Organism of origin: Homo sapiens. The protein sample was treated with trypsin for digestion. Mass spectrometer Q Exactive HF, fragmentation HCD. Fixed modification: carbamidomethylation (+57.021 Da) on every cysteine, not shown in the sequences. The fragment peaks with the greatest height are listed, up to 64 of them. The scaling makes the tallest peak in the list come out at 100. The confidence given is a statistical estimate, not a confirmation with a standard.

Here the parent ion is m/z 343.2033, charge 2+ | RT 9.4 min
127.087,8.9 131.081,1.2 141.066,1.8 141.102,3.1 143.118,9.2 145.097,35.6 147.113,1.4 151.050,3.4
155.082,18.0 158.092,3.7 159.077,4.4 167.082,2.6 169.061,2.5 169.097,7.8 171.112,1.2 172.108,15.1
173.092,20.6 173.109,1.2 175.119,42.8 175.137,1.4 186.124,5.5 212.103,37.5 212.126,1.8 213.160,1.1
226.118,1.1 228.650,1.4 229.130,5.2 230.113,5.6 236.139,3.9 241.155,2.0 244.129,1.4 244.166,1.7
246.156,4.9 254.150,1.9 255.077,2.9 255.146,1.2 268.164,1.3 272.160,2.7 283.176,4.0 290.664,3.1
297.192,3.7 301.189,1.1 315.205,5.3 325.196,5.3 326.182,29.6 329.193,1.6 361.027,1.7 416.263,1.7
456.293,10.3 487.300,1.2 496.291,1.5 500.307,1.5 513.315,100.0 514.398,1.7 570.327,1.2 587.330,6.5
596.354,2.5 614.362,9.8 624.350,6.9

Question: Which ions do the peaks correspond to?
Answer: {"TG-CO internal": 131.081, "TG-H2O internal": 141.066, "PA-CO internal": 141.102, "GI-CO internal": 143.118, "a2": 145.097, "b2-H2O": 155.082, "y1-NH3": 158.092, "TG internal": 159.077, "PA internal": 169.097, "GI internal": 171.112, "b2": 173.092, "y1": 175.119, "b3-H2O": 212.103, "y4++": 228.650, "y2-NH3": 229.130, "b3": 230.113, "y2": 246.156, "TGI-H2O internal": 254.150, "GIP internal": 268.164, "TGI internal": 272.160, "y3-H2O": 325.196, "y3-NH3": 326.182, "y4": 456.293, "y5-NH3": 496.291, "y5": 513.315, "y6-H2O": 596.354, "y6": 614.362}

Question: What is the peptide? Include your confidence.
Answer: ATGIPAR
P(correct): 0.98

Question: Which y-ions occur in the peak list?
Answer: y1, y2, y4, y5 and y6.

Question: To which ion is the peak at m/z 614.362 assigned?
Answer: Peak at m/z 614.362, assigned y6: the last 6 residues (TGIPAR), charge 1+.

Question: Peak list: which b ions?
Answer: b2 and b3.